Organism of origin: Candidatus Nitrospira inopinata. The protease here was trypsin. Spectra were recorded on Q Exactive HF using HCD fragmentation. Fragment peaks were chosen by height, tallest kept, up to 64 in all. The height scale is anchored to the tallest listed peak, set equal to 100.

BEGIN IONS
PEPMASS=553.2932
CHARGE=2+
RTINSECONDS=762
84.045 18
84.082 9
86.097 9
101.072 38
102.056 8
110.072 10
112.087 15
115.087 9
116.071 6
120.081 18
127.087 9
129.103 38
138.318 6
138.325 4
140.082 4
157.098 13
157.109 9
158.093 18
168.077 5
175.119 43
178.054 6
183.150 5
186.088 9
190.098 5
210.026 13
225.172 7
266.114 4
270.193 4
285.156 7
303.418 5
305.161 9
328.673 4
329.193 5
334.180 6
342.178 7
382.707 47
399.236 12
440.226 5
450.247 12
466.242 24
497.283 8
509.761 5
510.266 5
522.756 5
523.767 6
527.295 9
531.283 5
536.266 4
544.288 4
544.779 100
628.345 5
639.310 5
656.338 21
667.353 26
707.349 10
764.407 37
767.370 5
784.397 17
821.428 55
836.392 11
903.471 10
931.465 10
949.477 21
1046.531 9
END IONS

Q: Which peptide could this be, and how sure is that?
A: RLEQEQFR
Posterior probability: 99%

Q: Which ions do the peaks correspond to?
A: imm E-H2O 84.045 | imm L/I 86.097 | imm Q 101.072 | imm E 102.056 | imm R-NH3 112.087 | imm F 120.081 | y1-H2O 157.109 | y1-NH3 158.093 | y1 175.119 | b2 270.193 | y2-NH3 305.161 | b5++ 328.673 | b3 399.236 | y3 450.247 | b4-NH3 510.266 | b4 527.295 | precursor-H2O++ 544.288 | precursor-NH3++ 544.779 | a5 628.345 | b5-NH3 639.310 | b5 656.338 | y5 707.349 | b6-NH3 767.370 | b6 784.397 | y6 836.392 | a7 903.471 | b7 931.465 | y7 949.477